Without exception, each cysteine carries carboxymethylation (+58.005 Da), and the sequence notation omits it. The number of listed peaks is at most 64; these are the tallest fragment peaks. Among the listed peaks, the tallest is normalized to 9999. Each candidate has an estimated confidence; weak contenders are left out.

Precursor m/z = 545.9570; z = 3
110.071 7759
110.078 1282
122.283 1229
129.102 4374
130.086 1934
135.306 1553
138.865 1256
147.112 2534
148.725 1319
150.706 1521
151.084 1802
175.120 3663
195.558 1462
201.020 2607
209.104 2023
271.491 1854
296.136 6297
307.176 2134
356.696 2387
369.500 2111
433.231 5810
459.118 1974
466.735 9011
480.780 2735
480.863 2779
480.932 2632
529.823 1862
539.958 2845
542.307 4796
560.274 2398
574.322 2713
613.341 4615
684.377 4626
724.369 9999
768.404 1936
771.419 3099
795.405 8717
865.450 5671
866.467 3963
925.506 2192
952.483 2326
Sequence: RVTQGAASPGHGIQEK
Reliability: very likely, 90%
Not ruled out: -
Modified residues: none; Elemental formula: C68H114N24O23; Mass error: +0.2 ppm; Bond coverage: 7 of 15; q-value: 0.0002; Taxon: Homo sapiens; Order taken from the database: R1-G5, G10-H11, G12-E15
Fragment ions:
- imm(H), 110.071
- y1-H2O, 129.102
- y1-NH3, 130.086
- y1, 147.112
- b6^2, 307.176
- y8^2, 433.231
- parent-H2O^3, 539.958
- b5, 542.307
- y5, 574.322
- b6, 613.341
- b7, 684.377
- y7, 768.404
- b8, 771.419
- y8, 865.450
- y9, 952.483

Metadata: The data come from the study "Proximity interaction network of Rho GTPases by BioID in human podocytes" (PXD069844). The origin of the sample is Homo sapiens. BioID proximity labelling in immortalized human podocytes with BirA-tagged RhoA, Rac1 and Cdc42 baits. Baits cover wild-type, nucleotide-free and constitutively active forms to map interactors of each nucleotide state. Sample conditions: material: immortalized podocytes, streptavidin pulldown; treatment: BioID bait Rac1; genotype: nucleotide-free mutant. Digest: trypsin. Which instrument? Orbitrap Fusion.